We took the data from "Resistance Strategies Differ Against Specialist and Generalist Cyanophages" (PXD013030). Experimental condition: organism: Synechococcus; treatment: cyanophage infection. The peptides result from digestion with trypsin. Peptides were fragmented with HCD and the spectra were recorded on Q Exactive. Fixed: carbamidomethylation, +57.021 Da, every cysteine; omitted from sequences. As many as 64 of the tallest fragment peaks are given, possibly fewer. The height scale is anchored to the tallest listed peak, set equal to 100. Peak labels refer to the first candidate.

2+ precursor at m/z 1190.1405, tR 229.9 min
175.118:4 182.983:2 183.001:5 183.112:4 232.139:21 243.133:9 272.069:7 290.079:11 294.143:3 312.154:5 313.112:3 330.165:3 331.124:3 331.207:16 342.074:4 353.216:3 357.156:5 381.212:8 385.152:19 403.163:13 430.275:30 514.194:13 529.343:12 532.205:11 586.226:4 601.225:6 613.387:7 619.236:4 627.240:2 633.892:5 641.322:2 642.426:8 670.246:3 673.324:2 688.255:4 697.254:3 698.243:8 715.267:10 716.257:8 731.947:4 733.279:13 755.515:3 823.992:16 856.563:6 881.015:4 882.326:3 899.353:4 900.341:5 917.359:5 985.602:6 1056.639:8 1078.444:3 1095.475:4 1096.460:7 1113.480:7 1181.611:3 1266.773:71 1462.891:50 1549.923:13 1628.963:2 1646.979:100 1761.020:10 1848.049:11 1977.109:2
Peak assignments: 175.12 (y(1)); 232.14 (y(2)); 331.21 (y(3)); 430.28 (y(4)); 529.34 (y(5)); 642.43 (y(6)); 755.52 (y(7)); 856.56 (y(8)); 985.60 (y(9)); 1056.64 (y(10)); 1266.77 (y(12)); 633.89 (y(12)²⁺); 1462.89 (y(14)); 731.95 (y(14)²⁺); 1549.92 (y(15)); 1646.98 (y(16)); 823.99 (y(16)²⁺); 1761.02 (y(17)); 881.02 (y(17)²⁺); 1848.05 (y(18)); 1977.11 (y(19)); 290.08 (b(2)); 403.16 (b(3)); 532.21 (b(4)); 619.24 (b(5)); 733.28 (b(6)); 917.36 (b(8)); 1113.48 (b(10)); 1628.96 (y(16)-H2O); 272.07 (b(2)-H2O); 385.15 (b(3)-H2O); 514.19 (b(4)-H2O); 601.23 (b(5)-H2O); 715.27 (b(6)-H2O); 716.26 (b(6)-NH3); 899.35 (b(8)-H2O); 900.34 (b(8)-NH3); 1095.48 (b(10)-H2O); 1096.46 (b(10)-NH3); 1181.61 (prec-NH3²⁺); 243.13 (int LE); 312.15 (int LES-H2O); 313.11 (int ESN-H2O); 330.17 (int LES); 331.12 (int ESN); 381.21 (int PSPV)
Candidates: {"ECLESNPSPVPLAETLLVVVGR": "90%"}
Elemental formula: C104H175N27O34S
Calculated monoisotopic mass: 2378.2515 Da
Precursor mass error: +6.3 ppm
Cleavages seen: 18 of 21
Precursor neutral mass: 2378.266 Da